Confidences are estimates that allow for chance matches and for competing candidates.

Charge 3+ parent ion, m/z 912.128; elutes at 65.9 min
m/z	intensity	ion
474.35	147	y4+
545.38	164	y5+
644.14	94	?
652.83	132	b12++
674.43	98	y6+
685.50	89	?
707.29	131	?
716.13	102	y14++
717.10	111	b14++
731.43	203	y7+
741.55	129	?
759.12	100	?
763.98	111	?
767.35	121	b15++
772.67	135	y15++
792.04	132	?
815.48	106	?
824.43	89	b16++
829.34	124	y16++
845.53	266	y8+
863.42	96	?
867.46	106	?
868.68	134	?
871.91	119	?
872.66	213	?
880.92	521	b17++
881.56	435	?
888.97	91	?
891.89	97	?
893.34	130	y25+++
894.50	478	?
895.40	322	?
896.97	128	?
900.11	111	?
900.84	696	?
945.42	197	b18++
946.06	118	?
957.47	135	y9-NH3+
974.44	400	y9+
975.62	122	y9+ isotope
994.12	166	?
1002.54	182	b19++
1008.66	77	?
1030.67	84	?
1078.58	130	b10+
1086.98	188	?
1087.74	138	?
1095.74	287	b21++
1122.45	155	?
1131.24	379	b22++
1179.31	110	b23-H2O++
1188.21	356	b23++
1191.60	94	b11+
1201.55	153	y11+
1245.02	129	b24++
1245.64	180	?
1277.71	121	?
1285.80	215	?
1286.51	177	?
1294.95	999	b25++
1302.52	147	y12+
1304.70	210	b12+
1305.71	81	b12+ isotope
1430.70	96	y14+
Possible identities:
  GHLDNISNNLLIGATNIENGEANNVK - very high
Formula: C114H188N36O42 | Theoretical neutral mass: 2733.3682 Da | Share of listed intensity explained: 54% | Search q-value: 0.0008 | Order taken from the database: H2-L10, G13-A14

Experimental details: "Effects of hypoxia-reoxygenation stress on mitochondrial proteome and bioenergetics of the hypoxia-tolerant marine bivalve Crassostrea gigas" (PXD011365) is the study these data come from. The analysed material came from Magallana gigas. The proteins were cleaved with trypsin. Fragmentation = CID. The fragment scans are low resolution (about ±0.5 m/z).